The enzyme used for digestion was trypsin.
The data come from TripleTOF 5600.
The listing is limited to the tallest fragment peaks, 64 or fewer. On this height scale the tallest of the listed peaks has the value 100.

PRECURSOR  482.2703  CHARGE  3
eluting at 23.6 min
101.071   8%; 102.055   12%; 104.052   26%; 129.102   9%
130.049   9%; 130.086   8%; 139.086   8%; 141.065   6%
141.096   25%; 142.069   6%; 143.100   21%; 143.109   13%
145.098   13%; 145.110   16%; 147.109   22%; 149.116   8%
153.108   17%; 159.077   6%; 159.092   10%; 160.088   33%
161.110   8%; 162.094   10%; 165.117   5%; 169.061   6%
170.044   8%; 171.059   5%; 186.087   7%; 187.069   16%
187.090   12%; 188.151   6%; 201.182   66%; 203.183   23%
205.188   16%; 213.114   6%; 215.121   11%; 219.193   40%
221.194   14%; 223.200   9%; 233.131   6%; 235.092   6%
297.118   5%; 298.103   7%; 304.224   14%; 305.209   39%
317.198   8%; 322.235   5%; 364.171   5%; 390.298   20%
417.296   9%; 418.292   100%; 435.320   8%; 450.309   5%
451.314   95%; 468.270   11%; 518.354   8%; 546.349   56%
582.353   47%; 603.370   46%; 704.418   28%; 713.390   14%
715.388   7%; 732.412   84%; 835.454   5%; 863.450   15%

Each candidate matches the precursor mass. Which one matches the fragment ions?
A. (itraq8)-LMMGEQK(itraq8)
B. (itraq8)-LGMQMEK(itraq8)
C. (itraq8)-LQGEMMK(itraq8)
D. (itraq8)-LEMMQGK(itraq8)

The answer is C, (itraq8)-LQGEMMK(itraq8).

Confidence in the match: secure
What each peak is: 451.314 y1; 582.353 y2; 713.390 y3; 418.292 b1; 546.349 b2; 603.370 b3; 732.412 b4; 863.450 b5; 715.388 b4-NH3; 390.298 a1; 518.354 a2; 704.418 a4; 835.454 a5; 169.061 internal-GE-H2O; 186.087 internal-QG; 187.069 internal-GE; 101.071 Imm-Q; 102.055 Imm-E; 104.052 Imm-M; 305.209 cleaved tag